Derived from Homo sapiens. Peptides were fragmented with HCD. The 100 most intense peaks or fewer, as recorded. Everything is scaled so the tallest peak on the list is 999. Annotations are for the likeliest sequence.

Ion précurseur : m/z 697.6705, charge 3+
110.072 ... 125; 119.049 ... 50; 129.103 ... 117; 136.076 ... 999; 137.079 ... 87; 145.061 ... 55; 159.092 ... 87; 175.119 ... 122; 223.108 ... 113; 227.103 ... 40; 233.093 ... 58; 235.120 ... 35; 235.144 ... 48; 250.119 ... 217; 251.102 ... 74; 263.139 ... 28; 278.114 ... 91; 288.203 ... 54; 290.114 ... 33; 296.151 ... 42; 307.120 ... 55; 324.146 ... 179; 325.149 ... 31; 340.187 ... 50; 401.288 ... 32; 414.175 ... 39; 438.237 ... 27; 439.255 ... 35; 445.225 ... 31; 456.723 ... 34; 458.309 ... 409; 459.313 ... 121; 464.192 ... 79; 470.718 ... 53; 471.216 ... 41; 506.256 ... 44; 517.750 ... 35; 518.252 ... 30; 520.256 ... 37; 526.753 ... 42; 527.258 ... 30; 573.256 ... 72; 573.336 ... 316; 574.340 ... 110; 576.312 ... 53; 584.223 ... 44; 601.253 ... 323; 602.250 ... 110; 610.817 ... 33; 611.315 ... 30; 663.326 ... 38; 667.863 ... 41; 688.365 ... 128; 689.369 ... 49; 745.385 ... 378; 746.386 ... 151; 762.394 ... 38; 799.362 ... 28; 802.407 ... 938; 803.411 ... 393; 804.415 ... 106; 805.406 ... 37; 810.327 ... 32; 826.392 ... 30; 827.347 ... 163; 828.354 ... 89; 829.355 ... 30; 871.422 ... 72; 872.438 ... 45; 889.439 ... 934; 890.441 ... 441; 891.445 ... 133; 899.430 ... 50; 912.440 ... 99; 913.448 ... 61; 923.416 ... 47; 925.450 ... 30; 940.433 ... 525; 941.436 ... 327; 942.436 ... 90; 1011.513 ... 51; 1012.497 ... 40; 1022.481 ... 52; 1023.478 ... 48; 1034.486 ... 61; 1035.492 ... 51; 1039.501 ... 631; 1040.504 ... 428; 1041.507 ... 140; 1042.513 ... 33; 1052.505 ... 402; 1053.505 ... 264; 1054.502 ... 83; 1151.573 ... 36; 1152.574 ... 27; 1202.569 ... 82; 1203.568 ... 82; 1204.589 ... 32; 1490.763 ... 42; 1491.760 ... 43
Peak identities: 175.12 [y1 +R], 288.20 [y2 +L], 401.29 [y3 +L], 458.31 [y4 +G], 573.34 [y5 +D], 688.37 [y6 +D], 745.39 [y7 +G], 802.41 [y8 +G], 889.44 [y9 +S], 445.23 [y9(2+)], 1052.51 [y10 +Y], 526.75 [y10(2+)], 1151.57 [y11 +V], 1490.76 [y14 +PEI], 278.11 [b2 +NY], 464.19 [b3 +W], 601.25 [b4 +H], 827.35 [b6 +PE], 414.18 [b6(2+)], 940.43 [b7 +I], 470.72 [b7(2+)], 1039.50 [b8 +V], 520.26 [b8(2+)], 1202.57 [b9 +Y], 871.42 [y9-H2O], 1034.49 [y10-H2O], 517.75 [y10-H2O(2+)], 805.41 [y15-H2O(2+)], 584.22 [b4-NH3], 810.33 [b6-NH3], 1022.48 [b8-NH3], 250.12 [a2], 573.26 [a4], 912.44 [a7], 1011.51 [a8], 145.06 [int SG], 223.11 [int YS-CO], 227.10 [int PE], 233.09 [int YS-H2O], 235.12 [int HP], 235.14 [int VY-CO], 251.10 [int YS], 263.14 [int VY], 296.15 [int WH-CO], 324.15 [int WH], 340.19 [int PEI], 439.26 [int PEIV], 110.07 [immonium H], 136.08 [immonium Y], 159.09 [immonium W], 137.08 [immonium Y iso1], 325.15 [int WH iso1], 459.31 [y4 iso1], 471.22 [b7(2+) iso1], 518.25 [y10-H2O(2+) iso1], 527.26 [y10(2+) iso1], 574.34 [y5 iso1], 602.25 [b4 iso1], 689.37 [y6 iso1], 746.39 [y7 iso1], 803.41 [y8 iso1], 804.42 [y8 iso2], 828.35 [b6 iso1], 829.36 [b6 iso2], 890.44 [y9 iso1], 891.45 [y9 iso2], 913.45 [a7 iso1], 941.44 [b7 iso1], 942.44 [b7 iso2], 1023.48 [b8-NH3 iso1], 1035.49 [y10-H2O iso1], 1040.50 [b8 iso1], 1041.51 [b8 iso2], 1042.51 [b8 iso3], 1053.51 [y10 iso1], 1054.50 [y10 iso2], 1152.57 [y11 iso1], 1203.57 [b9 iso1], 1491.76 [y14 iso1]
Call: NYWHPEIVYSGGDDGLLR
Confidence: high
Other candidates: none close
Elemental formula: C95H135N25O29; Precursor mass error: +1.9 ppm